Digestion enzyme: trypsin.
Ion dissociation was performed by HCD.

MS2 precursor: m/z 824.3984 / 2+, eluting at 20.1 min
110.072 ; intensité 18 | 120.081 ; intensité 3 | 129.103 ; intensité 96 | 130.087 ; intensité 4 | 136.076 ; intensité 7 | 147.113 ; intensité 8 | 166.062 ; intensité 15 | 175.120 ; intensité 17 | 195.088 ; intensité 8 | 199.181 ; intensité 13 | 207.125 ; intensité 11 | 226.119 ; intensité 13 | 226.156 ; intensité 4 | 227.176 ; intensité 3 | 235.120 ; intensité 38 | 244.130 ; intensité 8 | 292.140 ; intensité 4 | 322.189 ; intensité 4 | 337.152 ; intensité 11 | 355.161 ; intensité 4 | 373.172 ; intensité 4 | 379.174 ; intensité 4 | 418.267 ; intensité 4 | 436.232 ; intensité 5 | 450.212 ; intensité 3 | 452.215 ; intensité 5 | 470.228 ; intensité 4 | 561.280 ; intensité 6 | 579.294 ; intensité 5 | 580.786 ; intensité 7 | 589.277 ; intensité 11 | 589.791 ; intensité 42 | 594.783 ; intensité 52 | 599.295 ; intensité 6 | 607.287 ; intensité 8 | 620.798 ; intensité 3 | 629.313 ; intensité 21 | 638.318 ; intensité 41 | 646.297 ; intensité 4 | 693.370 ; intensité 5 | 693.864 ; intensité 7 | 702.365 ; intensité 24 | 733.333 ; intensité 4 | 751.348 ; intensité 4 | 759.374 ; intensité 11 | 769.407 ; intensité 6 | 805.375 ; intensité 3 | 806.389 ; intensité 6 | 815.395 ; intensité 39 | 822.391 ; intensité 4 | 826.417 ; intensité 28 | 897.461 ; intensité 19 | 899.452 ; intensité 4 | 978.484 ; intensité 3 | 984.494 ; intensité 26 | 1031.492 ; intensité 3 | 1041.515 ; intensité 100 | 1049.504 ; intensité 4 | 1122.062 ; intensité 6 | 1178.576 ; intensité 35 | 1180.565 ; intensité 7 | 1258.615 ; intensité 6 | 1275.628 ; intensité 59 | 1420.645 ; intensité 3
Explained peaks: y1 +R = 175.12, y2 +F = 322.19, y3 +N = 436.23, y4 +Y = 599.30, y6 +GL = 769.41, y7 +G = 826.42, y8 +A = 897.46, y9 +S = 984.49, y10 +G = 1041.52, y11 +H = 1178.58, y11^2 = 589.79, y12 +P = 1275.63, y12^2 = 638.32, y13^2 +K = 702.37, b3 +EDK = 373.17, b4 +P = 470.23, b5 +H = 607.29, b11 = 1049.50, y11-18^2 = 580.79, y12-18^2 = 629.31, b3-18 = 355.16, b4-18 = 452.22, b5-18 = 589.28, b6-18 = 646.30, b7-18 = 733.33, b11-18 = 1031.49, a5 = 579.29, prec-18^2 = 815.40, int HG = 195.09, int PH-28 = 207.13, int KP = 226.16, int PH = 235.12, int DK = 244.13, int PHG = 292.14, int PHGS = 379.17, int PHGSA = 450.21, immonium H = 110.07, immonium F = 120.08, immonium Y = 136.08
Peptide: EDKPHGSAGGLYNFR (confidence 0.99)
PTMs: none
Formula: C72H106N22O23
Theoretical neutral mass: 1646.7801 Da
Intensity explained: 68%
Cleavages seen: 12 of 14
Observed mass: 1646.782 Da
Residues whose order the peaks leave open: E1-D2, G10-L11